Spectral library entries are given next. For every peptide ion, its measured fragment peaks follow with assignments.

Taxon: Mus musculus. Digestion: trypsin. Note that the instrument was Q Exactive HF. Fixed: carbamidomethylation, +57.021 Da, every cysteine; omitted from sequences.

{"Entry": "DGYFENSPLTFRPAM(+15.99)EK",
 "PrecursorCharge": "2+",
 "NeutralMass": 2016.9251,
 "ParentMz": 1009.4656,
 "data": [
  {"mz": 147.11, "intensity": 10, "assignment": "y1"},
  {"mz": 147.85, "intensity": 8},
  {"mz": 159.09, "intensity": 17},
  {"mz": 198.72, "intensity": 100},
  {"mz": 199.94, "intensity": 11},
  {"mz": 240.13, "intensity": 9},
  {"mz": 277.12, "intensity": 18, "assignment": "int FE"},
  {"mz": 336.12, "intensity": 65, "assignment": "b3"},
  {"mz": 376.02, "intensity": 10},
  {"mz": 405.80, "intensity": 12},
  {"mz": 479.26, "intensity": 11},
  {"mz": 584.23, "intensity": 12, "assignment": "a5"},
  {"mz": 591.27, "intensity": 14, "assignment": "y5"},
  {"mz": 612.22, "intensity": 18, "assignment": "b5"},
  {"mz": 747.38, "intensity": 17, "assignment": "y6"},
  {"mz": 813.30, "intensity": 20, "assignment": "b7"},
  {"mz": 830.43, "intensity": 21},
  {"mz": 841.91, "intensity": 14, "assignment": "y14 2+"},
  {"mz": 842.39, "intensity": 16},
  {"mz": 893.76, "intensity": 13},
  {"mz": 894.44, "intensity": 14, "assignment": "y7"},
  {"mz": 910.16, "intensity": 10},
  {"mz": 951.96, "intensity": 12, "assignment": "y16 2+"},
  {"mz": 952.45, "intensity": 18, "assignment": "y16 2+ 13C"},
  {"mz": 968.95, "intensity": 25},
  {"mz": 977.47, "intensity": 66, "assignment": "y8-H2O"},
  {"mz": 977.96, "intensity": 39},
  {"mz": 995.49, "intensity": 30, "assignment": "y8"},
  {"mz": 996.48, "intensity": 14},
  {"mz": 1000.46, "intensity": 18, "assignment": "p-H2O 2+"},
  {"mz": 1001.45, "intensity": 13},
  {"mz": 1141.62, "intensity": 33, "assignment": "y10-CH4SO"},
  {"mz": 1205.63, "intensity": 78, "assignment": "y10"},
  {"mz": 1292.66, "intensity": 16, "assignment": "y11"},
  {"mz": 1293.64, "intensity": 15},
  {"mz": 1313.65, "intensity": 12},
  {"mz": 1342.70, "intensity": 14, "assignment": "y12-CH4SO"},
  {"mz": 1406.68, "intensity": 32, "assignment": "y12"},
  {"mz": 1427.63, "intensity": 20, "assignment": "b12"},
  {"mz": 1535.74, "intensity": 22, "assignment": "y13"}
]}
Probability: 98%

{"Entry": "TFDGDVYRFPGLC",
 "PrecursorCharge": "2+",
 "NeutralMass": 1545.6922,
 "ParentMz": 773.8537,
 "data": [
  {"mz": 120.08, "intensity": 25, "assignment": "imm(F)"},
  {"mz": 159.32, "intensity": 6},
  {"mz": 163.11, "intensity": 18},
  {"mz": 164.02, "intensity": 8},
  {"mz": 177.10, "intensity": 8},
  {"mz": 179.05, "intensity": 34, "assignment": "y1"},
  {"mz": 198.65, "intensity": 62},
  {"mz": 215.14, "intensity": 7},
  {"mz": 221.13, "intensity": 100, "assignment": "a2"},
  {"mz": 249.12, "intensity": 18, "assignment": "b2"},
  {"mz": 252.13, "intensity": 6},
  {"mz": 292.13, "intensity": 7, "assignment": "y2"},
  {"mz": 334.77, "intensity": 6},
  {"mz": 364.15, "intensity": 11, "assignment": "b3"},
  {"mz": 376.15, "intensity": 6},
  {"mz": 435.16, "intensity": 7},
  {"mz": 446.20, "intensity": 27, "assignment": "y4"},
  {"mz": 536.20, "intensity": 8, "assignment": "b5"},
  {"mz": 749.37, "intensity": 17, "assignment": "y6"},
  {"mz": 912.43, "intensity": 41, "assignment": "y7"},
  {"mz": 913.44, "intensity": 15},
  {"mz": 954.43, "intensity": 12, "assignment": "b8"},
  {"mz": 1011.50, "intensity": 20, "assignment": "y8"},
  {"mz": 1101.49, "intensity": 17, "assignment": "b9"},
  {"mz": 1102.52, "intensity": 7},
  {"mz": 1126.52, "intensity": 8, "assignment": "y9"},
  {"mz": 1183.54, "intensity": 19, "assignment": "y10"},
  {"mz": 1255.57, "intensity": 11, "assignment": "b11"},
  {"mz": 1298.58, "intensity": 49, "assignment": "y11"},
  {"mz": 1351.11, "intensity": 8}
]}
Probability: 99%